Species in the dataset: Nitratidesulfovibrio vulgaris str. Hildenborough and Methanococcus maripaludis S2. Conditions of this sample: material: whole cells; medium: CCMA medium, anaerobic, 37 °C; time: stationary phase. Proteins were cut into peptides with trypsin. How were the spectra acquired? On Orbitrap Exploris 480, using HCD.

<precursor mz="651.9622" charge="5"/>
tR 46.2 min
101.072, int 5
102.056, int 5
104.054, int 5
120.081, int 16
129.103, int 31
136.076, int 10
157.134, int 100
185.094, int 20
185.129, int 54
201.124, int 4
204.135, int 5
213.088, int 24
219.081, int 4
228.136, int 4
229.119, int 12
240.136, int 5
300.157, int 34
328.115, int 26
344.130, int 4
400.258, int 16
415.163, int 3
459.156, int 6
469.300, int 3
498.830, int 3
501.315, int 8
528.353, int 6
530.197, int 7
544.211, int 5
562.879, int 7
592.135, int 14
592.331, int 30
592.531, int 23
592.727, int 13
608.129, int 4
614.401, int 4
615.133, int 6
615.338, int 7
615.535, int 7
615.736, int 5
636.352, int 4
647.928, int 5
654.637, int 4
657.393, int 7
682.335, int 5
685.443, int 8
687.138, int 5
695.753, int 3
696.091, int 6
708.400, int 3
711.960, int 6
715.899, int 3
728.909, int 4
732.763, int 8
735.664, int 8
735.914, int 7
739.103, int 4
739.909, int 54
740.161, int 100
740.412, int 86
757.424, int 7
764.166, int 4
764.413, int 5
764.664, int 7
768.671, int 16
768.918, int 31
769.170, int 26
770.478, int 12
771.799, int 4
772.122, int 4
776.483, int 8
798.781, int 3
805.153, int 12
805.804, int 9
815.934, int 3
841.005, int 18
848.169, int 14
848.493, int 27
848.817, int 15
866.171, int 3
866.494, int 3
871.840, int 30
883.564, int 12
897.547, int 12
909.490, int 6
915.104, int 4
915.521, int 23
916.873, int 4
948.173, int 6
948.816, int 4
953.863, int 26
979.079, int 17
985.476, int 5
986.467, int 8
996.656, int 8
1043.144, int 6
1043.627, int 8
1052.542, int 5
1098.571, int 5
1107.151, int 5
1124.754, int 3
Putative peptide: ALDPDMAETVQKYLEEQGIKIILEKPVGK - 99%
Mods: none
From protein: NAD(P)H: rubredoxin oxidoreductase (NPOR) (MMP1259, Q6LXT8)
Position in protein: 184-212
Protein's organism: Methanococcus maripaludis
Order taken from the database: A1-L2, T9-V10, G18-I19, P26-V27, G28-K29
Peak labels:
157.13 a2
185.13 b2
300.16 b3
129.10 y1-18
592.33 y26(5+) isotope
871.84 y23(3+)
953.86 y25(3+)
328.12 internal-DPD
915.52 y24(3+)
592.53 y26(5+) 2nd isotope
841.01 y15(2+)
979.08 y17(2+)
400.26 y4
848.17 y22(3+)
592.14 y26(5+)
592.73 y26(5+) 3rd isotope
770.48 y7
805.15 y21(3+)
897.55 y16(2+)
883.56 y8
136.08 Y immonium
776.48 y14(2+)
996.66 y9
615.54 y27(5+) 2nd isotope
657.39 y6
615.34 y27(5+) isotope
562.88 y10(2+)
528.35 y5
459.16 internal-DPDM
711.96 y13(2+)
615.13 y27(5+)
696.09 y18(3+) isotope
544.21 internal-PDMAE
615.74 y27(5+) 3rd isotope
101.07 Q immonium
104.05 M immonium
204.14 y2
647.93 y12(2+)
102.06 E immonium
1107.15 y19(2+)
344.13 internal-PDM
695.75 y18(3+)
498.83 y9(2+)
1124.75 y10